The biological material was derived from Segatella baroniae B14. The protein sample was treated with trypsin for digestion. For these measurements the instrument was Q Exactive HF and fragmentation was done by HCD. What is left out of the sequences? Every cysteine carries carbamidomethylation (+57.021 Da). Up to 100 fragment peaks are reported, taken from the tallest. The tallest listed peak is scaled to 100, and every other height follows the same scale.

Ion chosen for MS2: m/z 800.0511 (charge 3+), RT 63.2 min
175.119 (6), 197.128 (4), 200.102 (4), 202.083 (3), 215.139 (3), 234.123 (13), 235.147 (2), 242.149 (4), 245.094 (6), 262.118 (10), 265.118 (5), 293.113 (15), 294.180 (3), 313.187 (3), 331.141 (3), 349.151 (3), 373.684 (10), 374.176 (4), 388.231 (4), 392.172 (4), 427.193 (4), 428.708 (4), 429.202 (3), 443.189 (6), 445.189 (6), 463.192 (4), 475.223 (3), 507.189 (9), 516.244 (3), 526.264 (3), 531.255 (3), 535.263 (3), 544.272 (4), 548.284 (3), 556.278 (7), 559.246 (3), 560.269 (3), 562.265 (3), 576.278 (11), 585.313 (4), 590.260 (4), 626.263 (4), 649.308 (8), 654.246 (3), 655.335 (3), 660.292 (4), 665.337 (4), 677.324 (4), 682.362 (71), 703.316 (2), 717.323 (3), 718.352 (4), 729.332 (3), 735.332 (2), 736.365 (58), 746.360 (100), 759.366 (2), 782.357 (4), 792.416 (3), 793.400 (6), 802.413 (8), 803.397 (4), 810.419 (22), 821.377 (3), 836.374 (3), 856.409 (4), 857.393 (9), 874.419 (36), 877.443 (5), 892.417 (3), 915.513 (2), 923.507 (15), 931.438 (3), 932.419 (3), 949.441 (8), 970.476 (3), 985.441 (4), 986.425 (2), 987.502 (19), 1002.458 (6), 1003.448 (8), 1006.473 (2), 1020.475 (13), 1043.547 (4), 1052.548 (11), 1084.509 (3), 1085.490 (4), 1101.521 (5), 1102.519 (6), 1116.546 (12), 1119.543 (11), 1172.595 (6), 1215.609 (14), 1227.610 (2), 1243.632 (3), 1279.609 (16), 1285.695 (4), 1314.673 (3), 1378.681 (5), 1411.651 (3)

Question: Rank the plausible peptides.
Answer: NFSNITGSAGAVYEIQPNM(+15.99)NVR, probability 99%

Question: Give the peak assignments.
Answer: 175.12 [y1], 197.13 [internal IT-H2O], 200.10 [internal AGA], 202.08 [internal SN], 215.14 [internal IT], 234.12 [a2], 242.15 [internal IQ], 245.09 [b2-NH3], 262.12 [b2], 265.12 [internal YE-CO], 293.11 [internal YE], 331.14 [b3-H2O], 349.15 [b3], 373.68 [y6(2+)], 388.23 [y3], 429.20 [y7-NH3(2+)], 463.19 [b4], 535.26 [y4], 548.28 [a5], 559.25 [b5-NH3], 576.28 [b5], 585.31 [y5-CH4SO], 649.31 [y5], 660.29 [b6-NH3], 677.32 [b6], 682.36 [y6-CH4SO], 717.32 [b7-NH3], 729.33 [y6-NH3], 746.36 [y6], 810.42 [y7-CH4SO], 821.38 [b8], 857.39 [y7-NH3], 874.42 [y7], 892.42 [b9], 923.51 [y8-CH4SO], 949.44 [b10], 970.48 [y8-NH3], 987.50 [y8], 1002.46 [b11-H2O], 1003.45 [b11-NH3], 1020.48 [b11], 1052.55 [y9-CH4SO], 1101.52 [b12-H2O], 1102.52 [b12-NH3], 1116.55 [y9], 1119.54 [b12], 1215.61 [y10-CH4SO], 1279.61 [y10], 1314.67 [y11-CH4SO], 1378.68 [y11], 1411.65 [b14]

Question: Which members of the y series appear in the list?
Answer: y1, y3, y4, y5, y6, y7, y8, y9, y10 and y11.

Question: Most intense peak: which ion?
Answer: The peak at m/z 746.360 is y6: the last 6 residues (PNMNVR), charge 1+.

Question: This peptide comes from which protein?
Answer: TonB-dependent receptor (PBR_1563, D8DTX7), residues 479 to 500.

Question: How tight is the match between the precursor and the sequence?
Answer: Calculation gives m/z 800.0534, hence an error of -2.8 ppm.